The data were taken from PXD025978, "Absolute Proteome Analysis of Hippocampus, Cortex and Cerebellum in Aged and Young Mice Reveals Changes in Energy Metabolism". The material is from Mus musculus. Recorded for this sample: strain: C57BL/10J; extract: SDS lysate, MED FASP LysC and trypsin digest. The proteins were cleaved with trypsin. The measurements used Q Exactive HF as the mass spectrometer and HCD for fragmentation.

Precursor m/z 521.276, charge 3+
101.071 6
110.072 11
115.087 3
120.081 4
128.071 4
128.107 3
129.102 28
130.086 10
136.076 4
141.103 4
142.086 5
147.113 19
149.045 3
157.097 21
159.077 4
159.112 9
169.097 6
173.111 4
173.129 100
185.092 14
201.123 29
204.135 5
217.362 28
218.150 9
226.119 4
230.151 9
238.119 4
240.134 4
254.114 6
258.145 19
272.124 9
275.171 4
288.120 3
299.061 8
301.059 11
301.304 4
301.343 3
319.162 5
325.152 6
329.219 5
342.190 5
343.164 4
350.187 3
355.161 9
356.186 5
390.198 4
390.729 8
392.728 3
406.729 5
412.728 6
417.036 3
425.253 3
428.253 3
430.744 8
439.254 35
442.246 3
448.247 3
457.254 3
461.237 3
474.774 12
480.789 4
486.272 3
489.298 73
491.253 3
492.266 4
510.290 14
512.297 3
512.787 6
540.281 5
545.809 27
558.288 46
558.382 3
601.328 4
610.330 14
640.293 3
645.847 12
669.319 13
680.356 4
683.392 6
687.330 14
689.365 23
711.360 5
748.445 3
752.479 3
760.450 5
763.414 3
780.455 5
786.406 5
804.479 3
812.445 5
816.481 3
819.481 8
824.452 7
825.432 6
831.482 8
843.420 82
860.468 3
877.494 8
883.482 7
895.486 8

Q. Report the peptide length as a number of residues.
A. Length: 16 residues.

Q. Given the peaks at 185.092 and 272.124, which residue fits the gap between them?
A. With a residue mass of 87.032, serine (S) matches the gap of 87.032.

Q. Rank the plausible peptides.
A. SPSAEAAAPPPGPRTR
Estimated confidence: high
Other possibilities: none in contention

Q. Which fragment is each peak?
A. 157.097 is a2, 185.092 is b2, 240.134 is internal AAP, 254.114 is b3-H2O, 272.124 is b3, 288.120 is internal SAE, 325.152 is b4-H2O, 343.164 is b4, 390.729 is y7^2+, 430.744 is y8-NH3^2+, 439.254 is y8^2+, 474.774 is y9^2+, 492.266 is y15^3+, 510.290 is y10^2+, 512.297 is y4-NH3, 545.809 is y11^2+, 601.328 is y12-H2O^2+, 610.330 is y12^2+, 645.847 is y13^2+, 680.356 is y14-H2O^2+, 683.392 is y6, 689.365 is y14^2+, 763.414 is y7-NH3, 780.455 is y7, 860.468 is y8-NH3, 877.494 is y8